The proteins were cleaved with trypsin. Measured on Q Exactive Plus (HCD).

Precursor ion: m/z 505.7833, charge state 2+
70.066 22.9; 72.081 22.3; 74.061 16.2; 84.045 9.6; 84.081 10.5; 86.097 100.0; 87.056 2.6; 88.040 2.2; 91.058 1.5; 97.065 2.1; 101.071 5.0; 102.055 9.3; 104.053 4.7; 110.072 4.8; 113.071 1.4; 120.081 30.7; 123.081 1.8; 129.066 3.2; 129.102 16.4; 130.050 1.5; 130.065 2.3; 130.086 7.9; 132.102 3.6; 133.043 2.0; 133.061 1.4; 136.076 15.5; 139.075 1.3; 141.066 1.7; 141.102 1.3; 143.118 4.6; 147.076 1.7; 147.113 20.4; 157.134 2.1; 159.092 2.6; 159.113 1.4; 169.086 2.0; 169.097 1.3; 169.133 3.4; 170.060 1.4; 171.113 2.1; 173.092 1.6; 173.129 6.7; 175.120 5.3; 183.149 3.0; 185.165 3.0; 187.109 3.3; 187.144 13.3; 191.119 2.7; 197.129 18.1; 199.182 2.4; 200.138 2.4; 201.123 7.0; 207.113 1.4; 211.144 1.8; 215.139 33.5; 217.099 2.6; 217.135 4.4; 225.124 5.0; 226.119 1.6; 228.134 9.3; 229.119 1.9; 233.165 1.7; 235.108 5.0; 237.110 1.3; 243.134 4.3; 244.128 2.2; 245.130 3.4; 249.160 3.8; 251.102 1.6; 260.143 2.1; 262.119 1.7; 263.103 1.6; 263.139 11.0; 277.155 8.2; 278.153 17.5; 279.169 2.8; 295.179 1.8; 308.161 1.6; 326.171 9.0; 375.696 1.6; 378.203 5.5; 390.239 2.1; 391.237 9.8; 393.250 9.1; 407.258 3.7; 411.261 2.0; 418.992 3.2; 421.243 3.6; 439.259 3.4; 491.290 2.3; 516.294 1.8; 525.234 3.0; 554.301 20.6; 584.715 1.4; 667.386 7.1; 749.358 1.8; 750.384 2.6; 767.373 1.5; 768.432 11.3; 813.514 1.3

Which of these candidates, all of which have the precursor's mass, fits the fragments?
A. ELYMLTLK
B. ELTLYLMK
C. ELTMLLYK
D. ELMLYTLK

Choose B, ELTLYLMK. b and y ion matches: 3 for A, 7 for B, 4 for C and 3 for D.

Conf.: very high
Peak assignments:
mz,ion
147.113,y1
278.153,y2
391.237,y3
554.301,y4
667.386,y5
768.432,y6
243.134,b2
129.102,y1-H2O
130.086,y1-NH3
260.143,y2-H2O
225.124,b2-H2O
326.171,b3-H2O
439.259,b4-H2O
102.055,a1
215.139,a2
217.135,internal-LM-CO
245.130,internal-LM
249.160,internal-LY-CO
277.155,internal-LY
378.203,internal-TLY
390.239,internal-LYL
491.290,internal-LTLY
74.061,imm T
84.045,imm E-H2O
84.081,imm K-NH3
86.097,imm L/I
104.053,imm M
136.076,imm Y